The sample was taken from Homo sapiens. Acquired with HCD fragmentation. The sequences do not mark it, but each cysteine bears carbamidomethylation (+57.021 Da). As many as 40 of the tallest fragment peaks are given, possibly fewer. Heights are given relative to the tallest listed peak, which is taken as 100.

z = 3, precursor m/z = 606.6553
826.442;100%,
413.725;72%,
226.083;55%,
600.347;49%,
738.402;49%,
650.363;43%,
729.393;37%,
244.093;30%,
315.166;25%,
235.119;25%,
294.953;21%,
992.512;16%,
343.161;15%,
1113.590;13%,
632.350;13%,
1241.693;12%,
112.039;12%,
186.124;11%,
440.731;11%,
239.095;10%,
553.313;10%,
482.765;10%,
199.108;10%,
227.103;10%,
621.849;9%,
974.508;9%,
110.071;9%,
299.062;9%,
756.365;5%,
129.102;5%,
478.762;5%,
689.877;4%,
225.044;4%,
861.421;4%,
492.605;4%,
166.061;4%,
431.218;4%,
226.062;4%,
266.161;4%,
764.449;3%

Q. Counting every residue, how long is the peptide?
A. 17 residues.

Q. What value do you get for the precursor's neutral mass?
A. Mass (neutral) 1816.944 Da, computed as (m/z − 1.00728) × 3.

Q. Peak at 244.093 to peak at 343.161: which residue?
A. The peaks are 99.068 apart, matching valine (V) with residue mass 99.068.

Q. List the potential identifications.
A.
1. [+42.0106]-SNVPHKSSLPEGIRPGT - 99%

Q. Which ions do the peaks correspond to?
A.
826.44 y8
413.73 y8 2+
226.08 b2-H2O
600.35 y6
738.40 y14 2+
650.36 internal PHKSSL
729.39 y7
244.09 b2
315.17 a3
235.12 internal PH
992.51 b9
343.16 b3
1113.59 y11
1241.69 y12
553.31 internal PEGIR
199.11 internal PE-CO
227.10 internal PE
974.51 b9-H2O
110.07 imm(H)
689.88 y13 2+
861.42 b8-H2O
492.61 y14 3+
431.22 b8-H2O 2+
266.16 internal HK